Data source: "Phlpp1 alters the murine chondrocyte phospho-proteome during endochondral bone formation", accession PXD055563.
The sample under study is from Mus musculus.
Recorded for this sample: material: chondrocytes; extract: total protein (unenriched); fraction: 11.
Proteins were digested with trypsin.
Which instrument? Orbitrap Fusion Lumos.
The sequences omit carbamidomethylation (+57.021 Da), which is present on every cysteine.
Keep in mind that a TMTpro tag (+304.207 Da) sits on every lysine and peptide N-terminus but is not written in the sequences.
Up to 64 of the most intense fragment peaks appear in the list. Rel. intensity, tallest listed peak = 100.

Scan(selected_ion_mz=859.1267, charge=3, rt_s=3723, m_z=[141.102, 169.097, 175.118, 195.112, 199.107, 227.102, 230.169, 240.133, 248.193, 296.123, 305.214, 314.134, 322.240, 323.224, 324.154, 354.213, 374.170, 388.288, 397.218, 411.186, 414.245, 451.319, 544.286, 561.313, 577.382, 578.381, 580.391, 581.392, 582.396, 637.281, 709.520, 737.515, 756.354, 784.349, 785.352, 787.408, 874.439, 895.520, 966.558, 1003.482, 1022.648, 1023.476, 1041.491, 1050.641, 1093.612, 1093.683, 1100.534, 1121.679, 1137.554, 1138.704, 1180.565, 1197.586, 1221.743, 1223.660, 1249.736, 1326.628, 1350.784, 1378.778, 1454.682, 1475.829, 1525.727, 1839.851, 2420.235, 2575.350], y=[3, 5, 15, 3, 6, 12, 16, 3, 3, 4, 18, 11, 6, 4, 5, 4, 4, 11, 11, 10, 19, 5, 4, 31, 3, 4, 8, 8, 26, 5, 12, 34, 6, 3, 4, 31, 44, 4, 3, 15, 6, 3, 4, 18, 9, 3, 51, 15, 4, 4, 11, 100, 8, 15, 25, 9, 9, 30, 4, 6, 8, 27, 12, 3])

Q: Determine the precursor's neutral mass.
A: 2574.358 Da. Working: subtract the proton mass 1.00728 from the m/z, then multiply by 3.

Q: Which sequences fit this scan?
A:
#1 KPSEAQEPPESPEFPAAR: very high, 99%

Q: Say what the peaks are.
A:
| m/z | ion |
|---|---|
| 1197.586 | y11 |
| 1100.534 | y10 |
| 874.439 | y8 |
| 737.515 | b1 |
| 787.408 | y7 |
| 561.313 | y5 |
| 1378.778 | b7 |
| 1249.736 | b6 |
| 414.245 | y4 |
| 1050.641 | b4 |
| 305.214 | tag ion |
| 175.118 | y1 |
| 1121.679 | b5 |
| 1003.482 | y9 |
| 227.102 | EP internal |
| 709.520 | a1 |
| 1180.565 | y11-NH3 |
| 397.218 | y4-NH3 |
| 314.134 | PSE internal |
| 411.186 | PPES internal |
| 1326.628 | y12 |
| 1350.784 | a7 |
| 1525.727 | y14 |
| 1221.743 | a6 |
| 199.107 | EP-CO internal |
| 1022.648 | a4 |
| 1475.829 | b8 |
| 169.097 | PA internal |
| 637.281 | PPESPE internal |
| 324.154 | EPP internal |
| 296.123 | PSE-H2O internal |
| 544.286 | y5-NH3 |
| 1454.682 | y13 |
| 374.170 | PEF internal |
| 240.133 | PAA internal |
| 2575.350 | precursor |
| 1093.683 | a5 |
| 141.102 | PA-CO internal |
| 195.112 | PP internal |

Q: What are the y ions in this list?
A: y1, y4, y5, y7, y8, y9, y10, y11, y12, y13 and y14.

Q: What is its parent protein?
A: Retrotransposon Gag-like protein 3 (Rtl3, Q6P1Y1), residues 54 to 71.